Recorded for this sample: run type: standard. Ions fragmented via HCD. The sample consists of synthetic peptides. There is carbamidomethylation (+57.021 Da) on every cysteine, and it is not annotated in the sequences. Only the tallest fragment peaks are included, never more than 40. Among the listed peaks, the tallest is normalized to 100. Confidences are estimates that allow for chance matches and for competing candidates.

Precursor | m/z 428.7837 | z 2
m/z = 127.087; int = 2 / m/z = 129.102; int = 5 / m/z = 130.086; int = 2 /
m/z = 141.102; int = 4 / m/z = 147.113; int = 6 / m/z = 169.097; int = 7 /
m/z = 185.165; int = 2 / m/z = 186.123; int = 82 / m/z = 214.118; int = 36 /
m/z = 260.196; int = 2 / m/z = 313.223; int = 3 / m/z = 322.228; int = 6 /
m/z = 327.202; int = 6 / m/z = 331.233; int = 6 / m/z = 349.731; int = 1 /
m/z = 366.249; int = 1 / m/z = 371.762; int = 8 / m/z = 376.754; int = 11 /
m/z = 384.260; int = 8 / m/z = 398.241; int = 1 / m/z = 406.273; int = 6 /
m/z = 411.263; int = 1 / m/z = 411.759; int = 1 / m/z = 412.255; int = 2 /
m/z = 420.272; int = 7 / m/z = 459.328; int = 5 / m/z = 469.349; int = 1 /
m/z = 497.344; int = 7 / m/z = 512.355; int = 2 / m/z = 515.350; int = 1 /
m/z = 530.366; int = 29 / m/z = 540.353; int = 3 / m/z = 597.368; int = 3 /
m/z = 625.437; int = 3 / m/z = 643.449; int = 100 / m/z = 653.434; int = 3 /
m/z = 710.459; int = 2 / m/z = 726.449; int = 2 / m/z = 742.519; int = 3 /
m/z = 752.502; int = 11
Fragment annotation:
643.449: y6
186.123: a2
214.118: b2
530.366: y5
384.260: IAKA internal
371.762: y7²⁺
420.272: p-NH3²⁺
331.233: y3
327.202: b3
147.113: y1
322.228: y6²⁺
129.102: y1-H2O
459.328: y4
313.223: y3-H2O
742.519: y7
597.368: b6
130.086: y1-NH3
260.196: y2
710.459: b7
398.241: b4
Suggested sequence: NVIAKALK (prob. 99%)
Modified residues: none
Calculated monoisotopic mass: 855.5542 Da
Matched intensity: 82%
Cleavages seen: 7 of 7
Order not shown by the fragments: none